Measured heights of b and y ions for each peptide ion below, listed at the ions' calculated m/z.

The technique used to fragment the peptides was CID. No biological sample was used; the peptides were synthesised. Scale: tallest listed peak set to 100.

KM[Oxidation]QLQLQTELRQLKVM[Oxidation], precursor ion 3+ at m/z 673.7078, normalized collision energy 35
- 197.112; 1 y3^2
- 259.144; 2 b4^2
- 265.122; 8 y2
- 276.138; 6 b2
- 323.173; 4 b5^2
- 379.715; 3 b6^2
- 393.217; 8 y3
- 395.734; 3 y6^2
- 404.196; 2 b3
- 443.744; 3 b7^2
- 452.276; 23 y7^2
- 494.268; 1 b8^2
- 506.301; 4 y4
- 516.797; 4 y8^2
- 517.280; 7 b4
- 558.790; 3 b9^2
- 567.321; 13 y9^2
- 631.350; 62 y10^2
- 634.359; 5 y5
- 645.339; 100 b5
- 687.892; 15 y11^2
- 693.382; 1 b11^2
- 751.922; 21 y12^2
- 757.411; 4 b12^2
- 758.423; 4 b6
- 790.460; 11 y6
- 808.464; 27 y13^2
- 813.953; 27 b13^2
- 872.493; 46 y14^2
- 878.001; 45 b14^2
- 886.482; 7 b7
- 903.544; 3 y7
- 927.535; 45 b15^2
- 946.011; 98 y15^2
- 987.529; 1 b8
- 1032.587; 2 y8
- 1116.572; 6 b9
- 1133.635; 3 y9
- 1261.693; 1 y10
- 1374.777; 1 y11
- 1385.757; 1 b11

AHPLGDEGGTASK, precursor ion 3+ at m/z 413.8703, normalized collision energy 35
- 147.113; 2 y1
- 153.095; 1 y3^2
- 153.582; 1 b3^2
- 203.618; 2 y4^2
- 209.103; 9 b2
- 210.124; 2 b4^2
- 232.129; 2 y5^2
- 234.145; 3 y2
- 260.640; 6 y6^2
- 296.148; 11 b6^2
- 305.182; 8 y3
- 306.156; 3 b3
- 325.161; 3 y7^2
- 360.669; 100 b7^2
- 382.675; 8 y8^2
- 389.180; 25 b8^2
- 406.230; 7 y4
- 411.185; 1 y9^2
- 419.240; 6 b4
- 463.251; 18 y5
- 467.727; 1 y10^2
- 468.215; 7 b10^2
- 476.262; 9 b5
- 516.254; 7 y11^2
- 520.273; 58 y6
- 547.249; 6 b12^2
- 584.783; 2 y12^2
- 591.289; 11 b6
- 649.315; 3 y7
- 720.331; 10 b7
- 764.342; 1 y8
- 777.353; 1 b8
- 821.364; 1 y9
- 834.374; 1 b9
- 934.448; 1 y10
- 935.422; 1 b10

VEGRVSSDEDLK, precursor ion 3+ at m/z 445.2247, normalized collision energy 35
- 147.113; 1 y1
- 221.624; 1 b4^2
- 229.118; 10 b2
- 260.197; 18 y2
- 271.158; 1 b5^2
- 286.140; 1 b3
- 310.150; 1 y5^2
- 314.674; 1 b6^2
- 353.666; 1 y6^2
- 358.190; 1 b7^2
- 375.224; 1 y3
- 397.182; 1 y7^2
- 415.704; 2 b8^2
- 480.225; 1 b9^2
- 504.266; 1 y4
- 524.767; 1 y9^2
- 537.739; 39 b10^2
- 541.309; 1 b5
- 553.278; 100 y10^2
- 617.799; 31 y11^2
- 628.341; 1 b6
- 706.325; 1 y6
- 715.373; 1 b7
- 793.357; 1 y7
- 830.400; 1 b8
- 892.426; 1 y8
- 959.443; 1 b9
- 1074.470; 1 b10

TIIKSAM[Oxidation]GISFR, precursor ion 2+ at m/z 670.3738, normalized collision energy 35
- 215.139; 10 b2
- 322.187; 6 y2
- 328.223; 6 b3
- 363.684; 1 y6^2
- 381.215; 1 b7^2
- 399.202; 3 y7^2
- 409.219; 18 y3
- 456.318; 7 b4
- 466.268; 3 b9^2
- 506.766; 44 y9^2
- 509.784; 2 b10^2
- 522.303; 6 y4
- 543.350; 10 b5
- 563.308; 85 y10^2
- 579.325; 14 y5
- 583.318; 3 b11^2
- 614.387; 8 b6
- 619.850; 4 y11^2
- 726.360; 11 y6
- 761.423; 6 b7
- 797.397; 23 y7
- 818.444; 3 b8
- 884.429; 100 y8
- 931.528; 9 b9
- 1012.524; 32 y9
- 1018.560; 3 b10
- 1125.609; 15 y10
- 1165.629; 2 b11
- 1238.693; 1 y11

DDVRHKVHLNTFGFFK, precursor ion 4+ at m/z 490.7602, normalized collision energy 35
- 147.113; 5 y1
- 208.435; 1 b5^3
- 221.128; 5 y3^2
- 231.061; 6 b2
- 249.639; 9 y4^2
- 251.133; 2 b6^3
- 284.156; 1 b7^3
- 294.181; 22 y2
- 312.148; 7 b5^2
- 323.173; 16 y5^2
- 329.842; 5 b8^3
- 330.130; 5 b3
- 367.537; 31 b9^3
- 373.697; 6 y6^2
- 376.196; 15 b6^2
- 403.885; 5 y10^3
- 405.551; 57 b10^3
- 425.730; 5 b7^2
- 430.719; 6 y7^2
- 439.234; 75 b11^3
- 441.250; 26 y3
- 446.584; 10 y11^3
- 486.231; 1 b4
- 487.261; 1 y8^2
- 494.260; 5 b8^2
- 498.271; 100 y4
- 507.264; 6 b13^3
- 544.304; 15 y13^3
- 550.802; 30 b9^2
- 555.790; 3 y9^2
- 556.286; 13 b14^3
- 577.326; 48 y14^3
- 605.309; 25 b15^3
- 605.324; 25 y10^2
- 607.823; 35 b10^2
- 615.669; 10 y15^3
- 623.290; 11 b5
- 645.340; 47 y5
- 658.347; 77 b11^2
- 669.372; 14 y11^2
- 731.881; 8 b12^2
- 737.901; 2 y12^2
- 746.387; 31 y6
- 751.385; 10 b6
- 760.392; 17 b13^2
- 833.926; 25 b14^2
- 850.453; 1 b7
- 860.430; 9 y7
- 865.486; 1 y14^2
- 973.514; 1 y8
- 987.512; 1 b8
- 1110.573; 1 y9

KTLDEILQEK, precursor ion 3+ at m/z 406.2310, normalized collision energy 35
- 147.113; 7 y1
- 172.121; 1 b3^2
- 202.611; 1 y3^2
- 229.634; 1 b4^2
- 230.150; 1 b2
- 259.153; 24 y4^2
- 276.155; 6 y2
- 294.155; 9 b5^2
- 315.695; 10 y5^2
- 343.234; 3 b3
- 350.697; 23 b6^2
- 380.216; 2 y6^2
- 404.214; 1 y3
- 437.729; 1 y7^2
- 458.261; 4 b4
- 471.269; 6 b8^2
- 494.271; 1 y8^2
- 517.298; 100 y4
- 535.790; 5 b9^2
- 544.795; 4 y9^2
- 587.304; 58 b5
- 630.382; 8 y5
- 700.388; 23 b6
- 759.425; 1 y6
- 813.472; 1 b7
- 874.452; 1 y7
- 941.530; 1 b8

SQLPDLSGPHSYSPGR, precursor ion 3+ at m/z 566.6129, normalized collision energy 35
- 165.100; 1 y3^2
- 175.119; 1 y1
- 216.098; 24 b2
- 232.140; 1 y2
- 290.148; 1 y5^2
- 329.182; 19 b3
- 329.193; 19 y3
- 402.193; 1 y7^2
- 416.225; 1 y4
- 426.235; 1 b4
- 479.230; 5 y9^2
- 516.759; 1 b10^2
- 522.747; 3 y10^2
- 541.262; 2 b5
- 560.275; 1 b11^2
- 579.289; 3 y5
- 636.802; 2 y12^2
- 641.807; 1 b12^2
- 654.346; 1 b6
- 666.321; 1 y6
- 685.323; 87 b13^2
- 685.328; 87 y13^2
- 733.849; 2 b14^2
- 741.870; 100 y14^2
- 762.360; 1 b15^2
- 798.399; 1 b8
- 803.379; 1 y7
- 805.900; 1 y15^2
- 895.452; 1 b9
- 900.432; 1 y8
- 957.454; 1 y9
- 1032.511; 1 b10
- 1044.486; 1 y10
- 1157.570; 1 y11
- 1272.597; 1 y12

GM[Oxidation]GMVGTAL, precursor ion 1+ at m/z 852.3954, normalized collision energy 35
- 262.086; 1 b3
- 304.187; 1 y3
- 361.208; 2 y4
- 393.126; 6 b4
- 460.277; 42 y5
- 492.194; 74 b5
- 549.216; 19 b6
- 591.317; 4 y6
- 648.339; 26 y7
- 650.264; 30 b7
- 721.301; 100 b8
- 795.374; 1 y8

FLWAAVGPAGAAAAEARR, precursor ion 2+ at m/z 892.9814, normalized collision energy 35
- 261.160; 2 b2
- 331.220; 3 y2
- 402.257; 40 y3
- 447.239; 18 b3
- 472.257; 6 y10^2
- 518.276; 36 b4
- 520.783; 17 y11^2
- 531.300; 10 y4
- 549.294; 38 y12^2
- 589.313; 50 b5
- 598.828; 28 y13^2
- 602.337; 12 y5
- 634.347; 35 y14^2
- 669.865; 31 y15^2
- 673.374; 15 y6
- 688.382; 35 b6
- 744.411; 16 y7
- 745.403; 34 b7
- 762.905; 87 y16^2
- 805.926; 18 b17^2
- 815.448; 13 y8
- 819.447; 38 y17^2
- 842.456; 17 b8
- 872.470; 38 y9
- 913.493; 14 b9
- 943.507; 10 y10
- 970.515; 8 b10
- 1040.560; 66 y11
- 1041.552; 19 b11
- 1097.581; 100 y12
- 1112.589; 17 b12
- 1183.626; 10 b13
- 1196.649; 35 y13
- 1254.663; 5 b14
- 1267.687; 22 y14
- 1338.724; 25 y15
- 1383.706; 12 b15
- 1454.743; 3 b16
- 1524.803; 6 y16
- 1610.844; 57 b17
- 1637.887; 4 y17

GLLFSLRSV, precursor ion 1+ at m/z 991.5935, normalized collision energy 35
- 284.197; 2 b3
- 361.219; 4 y3
- 431.265; 3 b4
- 474.303; 8 y4
- 518.297; 12 b5
- 561.336; 7 y5
- 631.381; 8 b6
- 708.404; 8 y6
- 787.482; 100 b7
- 821.488; 7 y7
- 874.515; 52 b8
- 934.572; 2 y8

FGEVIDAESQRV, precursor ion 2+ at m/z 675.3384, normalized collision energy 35
- 205.097; 4 b2
- 274.187; 6 y2
- 334.140; 21 b3
- 345.182; 1 y6^2
- 402.246; 9 y3
- 433.208; 31 b4
- 459.238; 1 y8^2
- 489.278; 37 y4
- 508.772; 1 y9^2
- 546.292; 26 b5
- 573.293; 4 y10^2
- 601.804; 3 y11^2
- 616.799; 78 b11^2
- 618.321; 31 y5
- 661.319; 15 b6
- 689.358; 31 y6
- 732.356; 10 b7
- 804.385; 100 y7
- 861.399; 18 b8
- 917.469; 76 y8
- 948.431; 5 b9
- 1016.537; 18 y9
- 1076.490; 6 b10
- 1145.580; 2 y10
- 1202.601; 2 y11
- 1232.591; 1 b11

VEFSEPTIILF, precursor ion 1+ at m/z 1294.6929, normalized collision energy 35
- 376.187; 1 b3
- 392.254; 1 y3
- 463.219; 1 b4
- 505.338; 1 y4
- 592.261; 8 b5
- 606.386; 2 y5
- 689.314; 3 b6
- 703.439; 56 y6
- 790.362; 6 b7
- 832.482; 7 y7
- 903.446; 75 b8
- 919.513; 4 y8
- 1016.530; 99 b9
- 1066.582; 9 y9
- 1129.614; 100 b10
- 1195.625; 1 y10

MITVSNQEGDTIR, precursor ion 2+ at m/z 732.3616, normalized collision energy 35
- 245.132; 7 b2
- 288.203; 4 y2
- 345.674; 1 y6^2
- 346.180; 12 b3
- 389.251; 11 y3
- 445.248; 5 b4
- 466.725; 1 y8^2
- 504.278; 8 y4
- 510.241; 7 y9^2
- 532.280; 6 b5
- 559.775; 3 y10^2
- 561.299; 33 y5
- 610.299; 56 y11^2
- 646.323; 4 b6
- 666.841; 6 y12^2
- 690.342; 27 y6
- 774.381; 7 b7
- 818.400; 15 y7
- 903.424; 8 b8
- 932.443; 31 y8
- 960.445; 2 b9
- 1019.475; 100 y9
- 1075.472; 9 b10
- 1118.544; 23 y10
- 1176.520; 3 b11
- 1219.591; 28 y11
- 1289.604; 5 b12
- 1332.675; 1 y12